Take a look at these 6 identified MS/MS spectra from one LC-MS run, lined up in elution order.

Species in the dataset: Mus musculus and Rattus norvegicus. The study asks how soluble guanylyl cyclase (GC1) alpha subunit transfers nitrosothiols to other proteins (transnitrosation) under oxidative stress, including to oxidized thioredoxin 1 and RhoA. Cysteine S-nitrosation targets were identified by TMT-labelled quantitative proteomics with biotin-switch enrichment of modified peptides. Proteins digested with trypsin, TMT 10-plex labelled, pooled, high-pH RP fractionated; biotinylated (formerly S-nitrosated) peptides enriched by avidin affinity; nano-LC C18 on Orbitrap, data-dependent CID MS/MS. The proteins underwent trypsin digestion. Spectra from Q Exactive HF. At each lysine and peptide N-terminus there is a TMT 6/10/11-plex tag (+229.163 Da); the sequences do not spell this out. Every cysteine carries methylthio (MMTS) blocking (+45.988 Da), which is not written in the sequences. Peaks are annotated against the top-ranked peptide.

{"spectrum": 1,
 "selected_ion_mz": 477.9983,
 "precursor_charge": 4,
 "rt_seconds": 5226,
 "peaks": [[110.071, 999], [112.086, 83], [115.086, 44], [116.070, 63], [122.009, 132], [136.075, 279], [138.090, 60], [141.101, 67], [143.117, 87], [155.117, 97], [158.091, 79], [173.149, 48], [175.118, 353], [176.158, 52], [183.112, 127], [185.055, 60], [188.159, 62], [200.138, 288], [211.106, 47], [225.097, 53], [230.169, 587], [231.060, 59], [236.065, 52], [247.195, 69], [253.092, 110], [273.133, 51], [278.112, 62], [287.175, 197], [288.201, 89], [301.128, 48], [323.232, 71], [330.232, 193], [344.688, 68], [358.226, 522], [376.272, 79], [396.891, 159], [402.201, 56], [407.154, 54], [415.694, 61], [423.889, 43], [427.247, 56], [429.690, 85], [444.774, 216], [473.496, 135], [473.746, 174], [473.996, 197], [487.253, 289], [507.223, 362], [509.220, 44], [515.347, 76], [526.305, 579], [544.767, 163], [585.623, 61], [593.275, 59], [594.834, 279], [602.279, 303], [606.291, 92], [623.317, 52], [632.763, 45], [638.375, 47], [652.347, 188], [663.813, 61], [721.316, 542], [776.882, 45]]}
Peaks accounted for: 175.118: y1 +R, 323.232: y3(2+) +IK, 444.774: y5(2+) +NE, 526.305: y6(2+) +Y, 594.834: y7(2+) +H, 396.891: y7(3+), 652.347: y8(2+) +D, 358.226: b1 +Q, 507.223: b2 +C, 606.291: b3 +V, 721.316: b4 +D, 429.690: b5(2+) +H, 632.763: b8(2+) +YNE, 158.091: y1-17, 515.347: y2-17, 330.232: a1, 473.496: p-18(4+), 473.746: p-17(4+), 225.097: int(DH-28), 253.092: int(DH), 273.133: int(HY-28), 278.112: int(YN), 301.128: int(HY), 407.154: int(YNE), 110.071: imm. H, 112.086: imm. R-17, 136.075: imm. Y, 230.169: intact tag, 473.996: p-17(4+) isotope
Rank 1: QCVDHYNEIKR (firm, 99%)
Modified residues: only the fixed ones

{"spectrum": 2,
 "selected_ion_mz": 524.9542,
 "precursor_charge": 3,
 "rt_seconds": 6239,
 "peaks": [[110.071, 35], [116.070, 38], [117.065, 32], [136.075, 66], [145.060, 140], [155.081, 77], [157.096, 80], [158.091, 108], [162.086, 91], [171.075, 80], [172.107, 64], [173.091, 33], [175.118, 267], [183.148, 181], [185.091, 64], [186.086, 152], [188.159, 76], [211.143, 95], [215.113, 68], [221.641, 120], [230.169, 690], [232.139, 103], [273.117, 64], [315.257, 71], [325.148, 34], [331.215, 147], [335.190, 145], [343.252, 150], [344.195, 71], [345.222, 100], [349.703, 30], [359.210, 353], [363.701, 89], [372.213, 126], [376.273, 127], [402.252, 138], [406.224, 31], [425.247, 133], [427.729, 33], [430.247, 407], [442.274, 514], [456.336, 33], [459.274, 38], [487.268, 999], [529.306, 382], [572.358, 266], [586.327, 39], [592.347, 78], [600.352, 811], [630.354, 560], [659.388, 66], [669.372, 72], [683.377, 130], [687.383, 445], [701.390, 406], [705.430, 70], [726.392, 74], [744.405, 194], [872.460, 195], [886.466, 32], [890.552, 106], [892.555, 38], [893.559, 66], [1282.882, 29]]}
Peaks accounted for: 175.118: y1 +R, 232.139: y2 +G, 345.222: y3 +L, 442.274: y4 +P, 221.641: y4(2+), 529.306: y5 +S, 630.354: y6 +T, 701.390: y7 +A, 886.466: y9 +GQ, 359.210: b1 +E, 430.247: b2 +A, 487.268: b3 +G, 600.352: b4 +L, 687.383: b5 +S, 744.405: b6 +G, 872.460: b7 +Q, 158.091: y1-17, 215.113: y2-17, 425.247: y4-17, 683.377: y7-18, 406.224: y8-18(2+), 669.372: b5-18, 726.392: b6-18, 331.215: a1, 402.252: a2, 459.274: a3, 572.358: a4, 659.388: a5, 117.065: int(SG-28), 145.060: int(SG), 155.081: int(AT-18), 157.096: int(SP-28), 173.091: int(AT), 183.148: int(PL-28), 185.091: int(SP), 186.086: int(GQ), 211.143: int(PL), 273.117: int(SGQ), 230.169: intact tag
Rank 1: EAGLSGQATSPLGR (firm, 99%)
Modified residues: only the fixed ones

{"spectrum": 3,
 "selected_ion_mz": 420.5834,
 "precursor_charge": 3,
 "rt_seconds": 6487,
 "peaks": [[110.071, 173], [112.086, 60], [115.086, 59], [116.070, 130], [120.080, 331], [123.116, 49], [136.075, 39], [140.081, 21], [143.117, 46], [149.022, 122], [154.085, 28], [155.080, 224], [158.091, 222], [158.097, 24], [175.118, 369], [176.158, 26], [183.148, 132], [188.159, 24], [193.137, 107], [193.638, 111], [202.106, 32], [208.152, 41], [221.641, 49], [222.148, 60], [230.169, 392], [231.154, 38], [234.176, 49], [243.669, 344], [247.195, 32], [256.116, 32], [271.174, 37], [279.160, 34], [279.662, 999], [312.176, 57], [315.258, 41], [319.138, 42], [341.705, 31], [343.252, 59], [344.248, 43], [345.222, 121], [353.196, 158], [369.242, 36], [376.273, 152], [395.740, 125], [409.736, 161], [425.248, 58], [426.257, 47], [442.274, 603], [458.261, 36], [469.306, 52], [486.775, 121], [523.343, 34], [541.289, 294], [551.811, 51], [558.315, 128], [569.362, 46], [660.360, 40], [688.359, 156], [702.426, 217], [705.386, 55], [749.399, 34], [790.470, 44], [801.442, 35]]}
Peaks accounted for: 175.118: y1 +R, 345.222: y3 +GL, 442.274: y4 +P, 221.641: y4(2+), 702.426: y6 +FI, 193.638: b1(2+) +R, 222.148: b2(2+) +G, 558.315: b3 +D, 279.662: b3(2+), 705.386: b4 +F, 353.196: b4(2+), 409.736: b5(2+) +I, 458.261: b6(2+) +P, 486.775: b7(2+) +G, 158.091: y1-17, 271.174: y2-17, 425.248: y4-17, 541.289: b3-17, 688.359: b4-17, 801.442: b5-17, 155.080: int(PG), 112.086: imm. R-17, 120.080: imm. F, 230.169: intact tag
Rank 1: RGDFIPGLR (firm, 99%)
Modified residues: only the fixed ones

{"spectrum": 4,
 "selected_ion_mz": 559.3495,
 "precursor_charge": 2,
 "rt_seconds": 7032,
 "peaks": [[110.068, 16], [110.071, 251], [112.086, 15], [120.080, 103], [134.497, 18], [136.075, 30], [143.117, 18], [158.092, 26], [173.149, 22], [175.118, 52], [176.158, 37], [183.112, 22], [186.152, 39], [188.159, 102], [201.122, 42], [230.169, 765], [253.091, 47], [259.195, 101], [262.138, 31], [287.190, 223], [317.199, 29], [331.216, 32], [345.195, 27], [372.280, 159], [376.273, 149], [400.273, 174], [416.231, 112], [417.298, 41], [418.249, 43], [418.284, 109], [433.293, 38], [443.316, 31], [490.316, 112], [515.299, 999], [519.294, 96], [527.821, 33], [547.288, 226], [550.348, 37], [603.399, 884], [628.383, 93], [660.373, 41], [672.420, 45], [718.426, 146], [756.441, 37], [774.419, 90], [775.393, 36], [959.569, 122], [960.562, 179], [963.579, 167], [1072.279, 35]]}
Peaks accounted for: 376.273: y1 +K, 433.293: y2 +G, 490.316: y3 +G, 603.399: y4 +L, 718.426: y5 +D, 287.190: b1 +G, 400.273: b2 +L, 515.299: b3 +D, 628.383: b4 +L, 259.195: a1, 372.280: a2, 550.348: p-18(2+), 230.169: intact tag
Rank 1: GLDLGGK (firm, 99%)
Modified residues: only the fixed ones

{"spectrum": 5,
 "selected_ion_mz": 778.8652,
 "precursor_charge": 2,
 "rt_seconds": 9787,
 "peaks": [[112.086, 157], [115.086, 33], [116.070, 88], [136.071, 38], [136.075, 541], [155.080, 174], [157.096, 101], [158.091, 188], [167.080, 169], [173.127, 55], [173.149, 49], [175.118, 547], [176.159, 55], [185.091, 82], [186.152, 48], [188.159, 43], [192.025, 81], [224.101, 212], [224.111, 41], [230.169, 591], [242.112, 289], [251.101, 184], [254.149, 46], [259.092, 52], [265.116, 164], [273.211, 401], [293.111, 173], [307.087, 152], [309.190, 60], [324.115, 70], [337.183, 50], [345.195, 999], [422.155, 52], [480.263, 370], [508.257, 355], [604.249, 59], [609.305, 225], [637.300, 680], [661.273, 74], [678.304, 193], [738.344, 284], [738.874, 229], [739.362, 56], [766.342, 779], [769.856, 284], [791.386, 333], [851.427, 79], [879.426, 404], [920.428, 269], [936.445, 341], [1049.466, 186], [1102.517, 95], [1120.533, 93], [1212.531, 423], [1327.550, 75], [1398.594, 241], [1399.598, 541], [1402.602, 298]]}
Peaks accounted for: 175.118: y1 +R, 324.115: y2 +C, 678.304: y6, 791.386: y7 +I, 920.428: y8 +E, 1049.466: y9 +E, 1212.531: y10 +Y, 345.195: b1 +D, 508.257: b2 +Y, 637.300: b3 +E, 766.342: b4 +E, 879.426: b5 +I, 936.445: b6 +G, 1120.533: b8 +PS, 158.091: y1-17, 307.087: y2-17, 604.249: y5-17, 661.273: y6-17, 1102.517: b8-18, 480.263: a2, 609.305: a3, 738.344: a4, 851.427: a5, 769.856: p-18(2+), 155.080: int(GP), 157.096: int(PS-28), 167.080: int(PS-18), 185.091: int(PS), 224.101: int(GPS-18), 242.112: int(GPS), 259.092: int(EE), 265.116: int(YE-28), 293.111: int(YE), 422.155: int(YEE), 112.086: imm. R-17, 136.075: imm. Y, 230.169: intact tag
Rank 1: DYEEIGPSICR (firm, 99%)
Modified residues: only the fixed ones

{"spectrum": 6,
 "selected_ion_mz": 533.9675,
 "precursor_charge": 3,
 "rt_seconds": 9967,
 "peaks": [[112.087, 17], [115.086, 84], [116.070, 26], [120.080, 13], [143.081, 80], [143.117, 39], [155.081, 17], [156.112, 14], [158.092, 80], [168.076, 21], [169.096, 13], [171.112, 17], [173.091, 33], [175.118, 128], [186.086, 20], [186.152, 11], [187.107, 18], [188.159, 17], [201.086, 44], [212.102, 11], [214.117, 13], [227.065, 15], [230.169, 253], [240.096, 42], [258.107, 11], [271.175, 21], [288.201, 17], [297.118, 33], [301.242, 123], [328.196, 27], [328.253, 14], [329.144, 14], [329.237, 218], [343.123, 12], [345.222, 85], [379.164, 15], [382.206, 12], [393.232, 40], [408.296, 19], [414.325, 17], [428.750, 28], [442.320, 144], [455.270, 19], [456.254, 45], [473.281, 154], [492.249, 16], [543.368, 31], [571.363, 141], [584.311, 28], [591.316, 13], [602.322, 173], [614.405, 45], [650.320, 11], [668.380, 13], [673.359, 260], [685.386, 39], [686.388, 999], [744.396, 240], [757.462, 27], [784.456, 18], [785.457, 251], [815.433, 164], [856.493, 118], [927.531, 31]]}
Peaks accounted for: 175.118: y1 +R, 288.201: y2 +L, 345.222: y3 +G, 473.281: y4 +Q, 602.322: y5 +E, 673.359: y6 +A, 744.396: y7 +A, 815.433: y8 +A, 329.237: b1 +V, 442.320: b2 +L, 571.363: b3 +E, 686.388: b4 +D, 785.457: b5 +V, 856.493: b6 +A, 927.531: b7 +A, 158.092: y1-17, 271.175: y2-17, 328.196: y3-17, 455.270: y4-18, 456.254: y4-17, 584.311: y5-18, 668.380: b4-18, 301.242: a1, 414.325: a2, 543.368: a3, 757.462: a5, 115.086: int(AA-28), 143.081: int(AA), 143.117: int(VA-28), 171.112: int(VA), 173.091: int(AE-28), 186.086: int(QG), 201.086: int(AE), 214.117: int(AAA), 240.096: int(EQ-18), 258.107: int(EQ), 329.144: int(AEQ), 112.087: imm. R-17, 230.169: intact tag
Rank 1: VLEDVAAAEQGLR (firm, 99%)
Modified residues: only the fixed ones